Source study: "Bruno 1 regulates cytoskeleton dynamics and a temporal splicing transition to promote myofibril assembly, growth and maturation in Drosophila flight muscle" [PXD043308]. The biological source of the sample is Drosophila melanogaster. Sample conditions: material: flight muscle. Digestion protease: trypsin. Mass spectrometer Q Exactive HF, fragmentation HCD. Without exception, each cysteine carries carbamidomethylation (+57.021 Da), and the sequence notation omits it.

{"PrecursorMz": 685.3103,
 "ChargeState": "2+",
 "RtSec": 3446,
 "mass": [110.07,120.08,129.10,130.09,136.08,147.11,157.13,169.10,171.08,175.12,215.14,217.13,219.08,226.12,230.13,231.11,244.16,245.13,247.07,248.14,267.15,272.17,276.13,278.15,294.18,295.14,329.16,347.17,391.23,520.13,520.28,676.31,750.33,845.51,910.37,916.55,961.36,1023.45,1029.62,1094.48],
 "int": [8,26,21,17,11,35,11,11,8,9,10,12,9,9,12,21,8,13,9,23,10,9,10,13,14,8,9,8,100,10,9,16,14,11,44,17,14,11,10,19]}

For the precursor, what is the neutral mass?
Multiplying (m/z − 1.00728) by 2 gives a neutral mass of 1368.606 Da.

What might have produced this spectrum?
  QFAICDDELMK, probability 0.99

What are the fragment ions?
147.11,y1
278.15,y2
391.23,y3
520.28,y4
750.33,y6
910.37,y7
1023.45,y8
1094.48,y9
276.13,b2
347.17,b3
129.10,y1-H2O
130.09,y1-NH3
329.16,b3-H2O
961.36,b8-H2O
248.14,a2
676.31,parent-H2O²⁺
520.13,internal CDDE
120.08,Imm-F

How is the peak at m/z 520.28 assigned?
At m/z 520.28 the ion is y4, which denotes the last 4 residues (ELMK), charge 1+.